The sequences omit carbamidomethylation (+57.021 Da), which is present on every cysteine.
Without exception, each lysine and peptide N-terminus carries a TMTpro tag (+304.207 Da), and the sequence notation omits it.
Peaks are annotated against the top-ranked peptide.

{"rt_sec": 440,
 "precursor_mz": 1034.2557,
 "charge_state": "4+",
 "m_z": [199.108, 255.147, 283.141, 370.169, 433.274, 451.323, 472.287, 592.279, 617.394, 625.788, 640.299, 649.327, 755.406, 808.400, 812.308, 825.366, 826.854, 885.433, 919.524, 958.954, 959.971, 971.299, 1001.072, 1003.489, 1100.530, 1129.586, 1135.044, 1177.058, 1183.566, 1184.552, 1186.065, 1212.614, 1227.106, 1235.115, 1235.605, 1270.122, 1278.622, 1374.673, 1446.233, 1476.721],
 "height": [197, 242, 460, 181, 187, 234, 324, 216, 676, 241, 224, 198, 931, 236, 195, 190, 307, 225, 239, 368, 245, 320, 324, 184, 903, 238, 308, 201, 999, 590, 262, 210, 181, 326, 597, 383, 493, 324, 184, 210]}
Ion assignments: y4 472.287 | y7 +PAD 755.406 | y11 1183.566 | y11²⁺ 592.279 | b1 +Q 433.274 | b3 +AI 617.394 | b10 1374.673 | b14²⁺ 958.954 | b18²⁺ 1135.044 | b20²⁺ +TV 1235.115 | b21²⁺ +S 1278.622 | y2-NH3 255.147 | y19-H2O²⁺ 959.971 | y20-H2O²⁺ 1003.489 | y22-H2O²⁺ 1100.530 | b13-H2O²⁺ 885.433 | b19-NH3²⁺ 1177.058 | b21-NH3²⁺ 1270.122 | internal PGQ 283.141
Peptide call: QAIPESEAEDQEREPPSATVSPGQIPESDPADLSPR (fairly confident)
Molecular formula: C168[13C]7H278N46[15N]2O67
Calculated mass: 4132.9997 Da
Precursor error: -1.5 ppm
Explained intensity: 59%
Cleavages seen: 10 of 35
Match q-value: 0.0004
From protein: Protein MTSS 1 (MTSS1, O43312)
Species: Homo sapiens
Residues whose order the peaks leave open: A2-I3, P4-D10, Q11-E14, P15-A18, T19-V20, P22-I25, P26-D29, P30-D32, L33-R36

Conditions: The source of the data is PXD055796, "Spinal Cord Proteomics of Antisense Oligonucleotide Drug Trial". The sample derives from Homo sapiens. Recorded for this sample: run type: fraction series; material: spinal cord tissue; extract: high-pH reversed-phase peptide fraction; fraction: 28. Proteolysis: trypsin. Instrument used: Orbitrap Astral. Fragmentation used: HCD.